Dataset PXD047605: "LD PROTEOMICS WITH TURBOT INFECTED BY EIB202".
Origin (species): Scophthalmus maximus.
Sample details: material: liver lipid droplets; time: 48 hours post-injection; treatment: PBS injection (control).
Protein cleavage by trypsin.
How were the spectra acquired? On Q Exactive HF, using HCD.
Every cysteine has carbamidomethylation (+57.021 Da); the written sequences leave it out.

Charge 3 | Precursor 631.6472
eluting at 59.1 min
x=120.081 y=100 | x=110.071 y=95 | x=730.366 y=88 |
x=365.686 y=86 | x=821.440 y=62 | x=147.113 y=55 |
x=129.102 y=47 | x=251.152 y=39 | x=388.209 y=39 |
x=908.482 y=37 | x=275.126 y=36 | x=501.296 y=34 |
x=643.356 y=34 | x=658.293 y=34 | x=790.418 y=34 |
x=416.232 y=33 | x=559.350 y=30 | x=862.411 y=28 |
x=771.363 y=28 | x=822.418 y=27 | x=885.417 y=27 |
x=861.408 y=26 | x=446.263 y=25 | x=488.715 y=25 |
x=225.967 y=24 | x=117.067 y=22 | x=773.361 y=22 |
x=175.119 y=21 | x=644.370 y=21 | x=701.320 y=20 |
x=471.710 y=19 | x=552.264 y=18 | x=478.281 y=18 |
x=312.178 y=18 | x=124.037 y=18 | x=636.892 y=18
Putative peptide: HHILNDMNQFNLHLF
How sure: 99%
Alternative assignments: none close
Mods: none | Chemical formula: C86H125N25O22S | Calculated mass: 1891.9152 Da | Matched intensity: 54% | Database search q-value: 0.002 | Cleavage: one end was not made by the enzyme | Order not shown by the fragments: N5-D6, N8-Q9, N11-L12, H13-F15
Peaks accounted for: 110.071 (H immonium) | 120.081 (F immonium) | 251.152 (b4^2+) | 275.126 (b2) | 365.686 (b6^2+) | 388.209 (b3) | 416.232 (y3) | 478.281 (int HILN) | 501.296 (b4) | 552.264 (b9^2+) | 643.356 (y5) | 730.366 (b6) | 790.418 (y6) | 861.408 (b7) | 862.411 (b7 M+1)